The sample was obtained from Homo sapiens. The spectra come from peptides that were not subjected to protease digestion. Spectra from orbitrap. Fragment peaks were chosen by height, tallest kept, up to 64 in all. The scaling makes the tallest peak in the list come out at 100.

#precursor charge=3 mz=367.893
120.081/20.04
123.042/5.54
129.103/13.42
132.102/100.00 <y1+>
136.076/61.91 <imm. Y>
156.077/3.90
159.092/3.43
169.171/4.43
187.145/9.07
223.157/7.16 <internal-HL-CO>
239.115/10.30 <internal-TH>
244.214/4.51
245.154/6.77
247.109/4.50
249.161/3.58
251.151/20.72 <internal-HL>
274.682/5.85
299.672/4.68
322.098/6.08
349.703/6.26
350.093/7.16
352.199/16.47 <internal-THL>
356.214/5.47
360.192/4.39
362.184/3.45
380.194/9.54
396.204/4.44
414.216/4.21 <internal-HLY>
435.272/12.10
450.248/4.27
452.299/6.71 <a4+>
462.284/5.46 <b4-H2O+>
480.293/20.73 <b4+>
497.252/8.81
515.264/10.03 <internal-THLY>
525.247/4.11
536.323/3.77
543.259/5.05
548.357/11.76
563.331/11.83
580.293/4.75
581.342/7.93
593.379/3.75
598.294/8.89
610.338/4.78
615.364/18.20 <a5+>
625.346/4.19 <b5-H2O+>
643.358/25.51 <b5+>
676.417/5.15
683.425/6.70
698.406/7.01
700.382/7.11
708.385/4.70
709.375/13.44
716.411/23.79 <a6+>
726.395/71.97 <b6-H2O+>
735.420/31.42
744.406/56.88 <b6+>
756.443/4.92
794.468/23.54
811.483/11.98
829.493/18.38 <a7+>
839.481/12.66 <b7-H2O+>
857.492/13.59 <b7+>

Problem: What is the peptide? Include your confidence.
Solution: KTHLYTLIL
Estimated probability: 99%

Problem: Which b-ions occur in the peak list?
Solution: b4, b5, b6 and b7.

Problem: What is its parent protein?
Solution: Calnexin (CANX, P27824), residues 234 to 242.

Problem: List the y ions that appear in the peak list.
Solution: y1.

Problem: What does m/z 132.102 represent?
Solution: m/z 132.102 is assigned as y1+, that is, the last residue (L), charge 1+.